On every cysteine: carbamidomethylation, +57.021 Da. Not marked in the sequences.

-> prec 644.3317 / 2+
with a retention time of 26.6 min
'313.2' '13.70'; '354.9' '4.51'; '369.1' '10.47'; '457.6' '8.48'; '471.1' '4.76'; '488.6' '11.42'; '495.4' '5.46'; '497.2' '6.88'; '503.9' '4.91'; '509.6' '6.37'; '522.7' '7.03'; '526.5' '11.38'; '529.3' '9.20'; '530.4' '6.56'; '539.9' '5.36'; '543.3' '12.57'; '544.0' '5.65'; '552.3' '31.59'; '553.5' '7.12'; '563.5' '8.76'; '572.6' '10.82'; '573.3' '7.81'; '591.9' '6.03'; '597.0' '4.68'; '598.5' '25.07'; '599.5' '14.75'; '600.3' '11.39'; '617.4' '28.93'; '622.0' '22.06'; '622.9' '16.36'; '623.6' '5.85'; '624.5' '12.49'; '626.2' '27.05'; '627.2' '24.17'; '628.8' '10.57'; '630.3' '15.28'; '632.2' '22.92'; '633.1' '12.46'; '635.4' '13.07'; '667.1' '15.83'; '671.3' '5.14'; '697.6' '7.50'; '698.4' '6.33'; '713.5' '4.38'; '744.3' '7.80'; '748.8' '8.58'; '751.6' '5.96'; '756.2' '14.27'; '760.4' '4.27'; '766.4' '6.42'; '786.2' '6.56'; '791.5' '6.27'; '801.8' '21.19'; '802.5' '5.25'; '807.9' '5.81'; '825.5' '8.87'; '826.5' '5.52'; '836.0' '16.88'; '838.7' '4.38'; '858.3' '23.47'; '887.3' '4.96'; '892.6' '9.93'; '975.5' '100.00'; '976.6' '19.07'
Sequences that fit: {"ALQPFTTCPPR": "98%"}
Modified residues: only the fixed ones
Elemental formula: C57H90N16O16S
Calculated mass: 1286.6441 Da
Error: +3.7 ppm
Share of listed intensity explained: 27%
Cleavages seen: 5 of 10
From protein: Uncharacterized protein (Tb11.01.4370, Q382S8)
Order not fixed by the main ion series: A1-L2, P4-T6, P9-R11
Peak assignments:
y3	369.1
y4	529.3
y5	630.3
y8	975.5
y9++	552.3
b3	313.2
precursor-H2O++	635.4
y8 isotope	976.6

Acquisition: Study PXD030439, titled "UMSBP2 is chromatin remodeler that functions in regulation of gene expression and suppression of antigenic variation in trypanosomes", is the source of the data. Source organism: Trypanosoma brucei. The proteins were cleaved with trypsin. The fragmentation method was CID, and the measurements were made on LTQ Orbitrap. Fragments were measured at unit resolution, so match them within 0.5 m/z.